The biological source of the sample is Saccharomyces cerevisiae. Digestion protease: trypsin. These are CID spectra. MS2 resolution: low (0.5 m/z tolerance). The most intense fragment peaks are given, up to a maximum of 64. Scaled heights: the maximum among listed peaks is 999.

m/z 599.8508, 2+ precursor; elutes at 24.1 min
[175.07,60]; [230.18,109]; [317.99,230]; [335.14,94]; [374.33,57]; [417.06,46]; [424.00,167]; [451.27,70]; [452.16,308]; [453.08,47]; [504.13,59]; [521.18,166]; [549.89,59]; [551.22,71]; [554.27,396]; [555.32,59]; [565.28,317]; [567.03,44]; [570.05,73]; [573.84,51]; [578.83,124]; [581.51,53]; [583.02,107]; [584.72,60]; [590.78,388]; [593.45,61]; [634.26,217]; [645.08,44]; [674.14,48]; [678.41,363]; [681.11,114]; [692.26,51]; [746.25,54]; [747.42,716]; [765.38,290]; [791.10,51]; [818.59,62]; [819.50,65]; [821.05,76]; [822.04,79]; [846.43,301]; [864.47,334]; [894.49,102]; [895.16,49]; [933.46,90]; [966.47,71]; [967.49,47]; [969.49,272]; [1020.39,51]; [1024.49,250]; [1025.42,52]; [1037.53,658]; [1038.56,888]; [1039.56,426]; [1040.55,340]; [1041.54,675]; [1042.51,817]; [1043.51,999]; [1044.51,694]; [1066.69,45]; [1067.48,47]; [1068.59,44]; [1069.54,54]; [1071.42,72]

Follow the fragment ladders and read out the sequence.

With a charge of 2+, the precursor at m/z 599.8508 amounts to 1197.687 Da as a neutral molecule.

y series (read from the C-terminus; start 19.018, water plus a proton):
y1 175.07: +156.05 = R
y2 335.14: +160.07 = C(+57.02)
y ion 521.18: +186.04 = a gap that could be W, or A + D, or E + G, or S + V
y ion 634.26: +113.08 = L/I
y ion 747.42: +113.16 = L/I
Whole peptide (MH+) minus the last y ion: 451.27 = F with the terminal +304.21

The b series goes from the N-terminus, and its starting value is a proton (1.007):
b1 452.16: +451.15 = F with the terminal +304.21
b2 565.28: +113.12 = L/I
b3 678.41: +113.13 = L/I
b4 765.38: +86.97 = S
b5 864.47: +99.09 = V
b6 1024.49: +160.02 = C(+57.02)
From the last b ion to the whole peptide (MH+, less water): 156.19 = R

The spectrum matches (+304.21)-FLLSVC(+57.02)R, whose calculated mass is 1197.685 Da. The ladders do not distinguish L from I.

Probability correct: 99%
Ion assignments:
ion	m/z
y6	747.42
precursor-18^2	590.78
b3	678.41
b5	864.47
b2	565.28
b1	452.16
b5-18	846.43
b4	765.38
b6	1024.49
y2-17 or y5^2	317.99
y5	634.26
y4	521.18
y2	335.14
y1	175.07
y4-17	504.13
y6^2	374.33
b6 isotope	1025.42
b1 isotope	453.08
y3-17	417.06